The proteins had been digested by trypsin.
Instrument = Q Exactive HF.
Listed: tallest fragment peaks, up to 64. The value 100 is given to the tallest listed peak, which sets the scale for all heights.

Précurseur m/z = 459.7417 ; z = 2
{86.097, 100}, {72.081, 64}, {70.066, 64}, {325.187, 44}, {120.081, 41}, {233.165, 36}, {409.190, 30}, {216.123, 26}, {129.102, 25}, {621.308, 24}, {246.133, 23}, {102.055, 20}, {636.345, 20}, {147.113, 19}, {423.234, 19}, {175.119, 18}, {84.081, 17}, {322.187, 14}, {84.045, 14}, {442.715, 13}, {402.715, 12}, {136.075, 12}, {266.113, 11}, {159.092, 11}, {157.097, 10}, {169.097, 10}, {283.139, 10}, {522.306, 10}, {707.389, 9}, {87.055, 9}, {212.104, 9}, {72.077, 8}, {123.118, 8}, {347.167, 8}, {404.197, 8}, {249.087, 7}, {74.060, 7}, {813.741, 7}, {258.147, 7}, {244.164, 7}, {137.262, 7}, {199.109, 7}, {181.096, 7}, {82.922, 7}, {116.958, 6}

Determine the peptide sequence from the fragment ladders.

Precursor m/z 459.7417 at 2+ works out to 917.469 Da neutral mass.

y-ion series, C-terminus onward, starting at 19.018 (water plus a proton):
y1 175.119: +156.101 = R
y2 322.187: +147.068 = F
y3 423.234: +101.047 = T
y4 522.306: +99.072 = V
y5 636.345: +114.039 = N
y6 707.389: +71.044 = A
What remains between the final y ion and the whole peptide (MH+)? 211.09 = a mass that would fit N + P

In the b series, reading runs from the N-terminus and begins at a proton (1.007):
b2 212.104: +211.097 = a mass that would fit N + P
b3 283.139: +71.035 = A

These steps get as far as <gap 211.097>ANVTFR, leaving the gaps open.

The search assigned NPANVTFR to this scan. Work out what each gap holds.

Gap 211.097 -> NP (211.096)
The peptide's calculated mass is 917.472 Da.

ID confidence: 0.99
Ion assignments:
- 175.119: y1
- 322.187: y2
- 423.234: y3
- 522.306: y4
- 636.345: y5
- 707.389: y6
- 402.715: y7++
- 212.104: b2
- 283.139: b3
- 266.113: b3-NH3
- 87.055: a1
- 70.066: imm. P
- 72.081: imm. V
- 74.060: imm. T
- 120.081: imm. F